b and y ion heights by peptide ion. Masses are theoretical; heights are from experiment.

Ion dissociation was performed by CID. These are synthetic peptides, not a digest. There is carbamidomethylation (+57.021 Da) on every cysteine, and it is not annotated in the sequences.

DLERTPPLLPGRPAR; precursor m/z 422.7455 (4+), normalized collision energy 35
218.466 (I=20) y6(3+)
229.118 (I=110) b2
293.856 (I=20) y8(3+)
308.158 (I=40) b5(2+)
326.207 (I=40) y9(3+)
327.196 (I=300) y6(2+)
343.209 (I=50) y3
356.685 (I=140) b6(2+)
358.161 (I=20) b3
358.557 (I=490) y10(3+)
383.738 (I=100) y7(2+)
392.240 (I=20) y11(3+)
405.211 (I=50) b7(2+)
440.280 (I=70) y8(2+)
444.274 (I=60) y12(3+)
461.753 (I=20) b8(2+)
481.609 (I=90) b13(3+)
487.288 (I=999) y13(3+)
488.806 (I=509) y9(2+)
514.262 (I=30) b4
518.295 (I=50) b9(2+)
537.333 (I=120) y10(2+)
615.310 (I=150) b5
922.499 (I=10) b8

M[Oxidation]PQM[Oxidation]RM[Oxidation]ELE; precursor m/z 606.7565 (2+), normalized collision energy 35
245.095 (I=40) b2
261.145 (I=50) y2
373.154 (I=30) b3
390.187 (I=30) y3
412.167 (I=30) b6(2+)
476.688 (I=212) b7(2+)
484.712 (I=151) y7(2+)
520.189 (I=111) b4
533.230 (I=999) b8(2+)
537.222 (I=20) y4
676.291 (I=20) b5
693.324 (I=81) y5
823.326 (I=30) b6
840.359 (I=151) y6
952.369 (I=61) b7
968.418 (I=71) y7
1065.453 (I=50) b8

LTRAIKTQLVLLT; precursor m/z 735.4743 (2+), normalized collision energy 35
371.240 (I=40) b3
442.277 (I=70) b4
456.785 (I=30) b8(2+)
513.327 (I=90) b9(2+)
550.358 (I=20) y10(2+)
555.361 (I=549) b5
562.861 (I=170) b10(2+)
619.403 (I=480) b11(2+)
628.408 (I=20) y11(2+)
675.945 (I=999) b12(2+)
678.932 (I=20) y12(2+)
683.456 (I=260) b6
686.445 (I=30) y6
784.504 (I=50) b7
912.562 (I=70) b8
915.587 (I=20) y8
1025.647 (I=100) b9
1124.715 (I=130) b10
1237.799 (I=30) b11

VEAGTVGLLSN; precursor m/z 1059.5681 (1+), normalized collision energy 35
333.177 (I=21) y3
446.261 (I=21) y4
458.225 (I=21) b5
503.282 (I=170) y5
557.293 (I=255) b6
602.351 (I=276) y6
614.314 (I=106) b7
703.398 (I=42) y7
727.398 (I=595) b8
760.420 (I=191) y8
831.457 (I=425) y9
840.483 (I=999) b9
927.515 (I=808) b10

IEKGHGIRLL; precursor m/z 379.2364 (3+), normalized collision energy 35
243.134 (I=110) b2
283.158 (I=70) b5(2+)
354.729 (I=100) y6(2+)
383.240 (I=100) y7(2+)
401.287 (I=50) y3
447.288 (I=999) y8(2+)
502.804 (I=699) b9(2+)
511.809 (I=420) y9(2+)
514.371 (I=40) y4
565.309 (I=10) b5
571.393 (I=200) y5
708.452 (I=20) y6
765.473 (I=50) y7

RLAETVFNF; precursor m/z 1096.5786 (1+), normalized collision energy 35
341.230 (I=60) b3
427.198 (I=10) y3
470.272 (I=490) b4
526.266 (I=40) y4
571.320 (I=110) b5
627.314 (I=20) y5
670.388 (I=130) b6
756.356 (I=30) y6
817.457 (I=350) b7
827.393 (I=20) y7
931.500 (I=999) b8
940.477 (I=20) y8

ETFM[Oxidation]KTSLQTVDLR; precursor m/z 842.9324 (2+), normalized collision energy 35
288.203 (I=955) y2
403.230 (I=200) y3
477.734 (I=22) b8(2+)
502.298 (I=67) y4
525.201 (I=44) b4
580.835 (I=89) y10(2+)
603.346 (I=289) y5
653.296 (I=44) b5
654.353 (I=178) y11(2+)
727.887 (I=155) y12(2+)
731.405 (I=289) y6
754.344 (I=89) b6
755.877 (I=44) b13(2+)
778.411 (I=400) y13(2+)
931.521 (I=621) y8
954.460 (I=67) b8
1032.568 (I=999) y9
1082.519 (I=67) b9
1160.663 (I=289) y10
1183.566 (I=22) b10
1282.635 (I=67) b11
1307.699 (I=44) y11
1397.662 (I=599) b12
1510.746 (I=22) b13

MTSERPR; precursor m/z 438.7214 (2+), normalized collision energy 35
175.119 (I=471) y1
233.095 (I=149) b2
272.172 (I=402) y2
279.161 (I=92) y4(2+)
303.139 (I=115) b5(2+)
320.127 (I=34) b3
322.677 (I=264) y5(2+)
351.666 (I=539) b6(2+)
373.201 (I=539) y6(2+)
428.273 (I=999) y3
449.170 (I=80) b4
557.315 (I=827) y4
605.271 (I=207) b5
644.347 (I=253) y5
702.324 (I=184) b6
745.395 (I=115) y6

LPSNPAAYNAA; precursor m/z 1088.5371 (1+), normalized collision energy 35
412.219 (I=50) b4
438.198 (I=20) y4
509.235 (I=20) y5
580.273 (I=150) y6
651.346 (I=420) b7
677.325 (I=999) y7
791.368 (I=100) y8
814.409 (I=889) b8
878.400 (I=50) y9
928.452 (I=440) b9
975.453 (I=130) y10
999.489 (I=999) b10

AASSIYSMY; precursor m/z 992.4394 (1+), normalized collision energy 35
313.122 (I=36) y2
430.230 (I=145) b5
563.217 (I=236) y4
593.293 (I=291) b6
676.301 (I=54) y5
680.325 (I=291) b7
763.333 (I=54) y6
811.365 (I=999) b8
850.365 (I=91) y7

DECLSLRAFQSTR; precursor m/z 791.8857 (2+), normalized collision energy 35
363.199 (I=10) y3
405.107 (I=40) b3
491.257 (I=20) y4
589.836 (I=20) y10(2+)
638.326 (I=40) y5
669.851 (I=390) y11(2+)
709.363 (I=100) y6
734.372 (I=999) y12(2+)
874.409 (I=50) b7
945.446 (I=20) b8
1092.514 (I=30) b9
1220.573 (I=40) b10
1408.653 (I=40) b12

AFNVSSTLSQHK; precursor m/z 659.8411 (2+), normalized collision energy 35
219.113 (I=40) b2
284.172 (I=40) y2
333.156 (I=210) b3
412.230 (I=50) y3
432.224 (I=110) b4
444.233 (I=40) y8(2+)
493.767 (I=30) y9(2+)
499.262 (I=270) y4
519.256 (I=70) b5
550.788 (I=380) y10(2+)
586.788 (I=20) b11(2+)
606.288 (I=60) b6
612.346 (I=110) y5
624.323 (I=120) y11(2+)
707.336 (I=30) b7
713.394 (I=160) y6
800.426 (I=330) y7
820.420 (I=60) b8
887.458 (I=999) y8
907.452 (I=30) b9
986.527 (I=170) y9
1035.510 (I=20) b10
1100.569 (I=100) y10
1172.569 (I=100) b11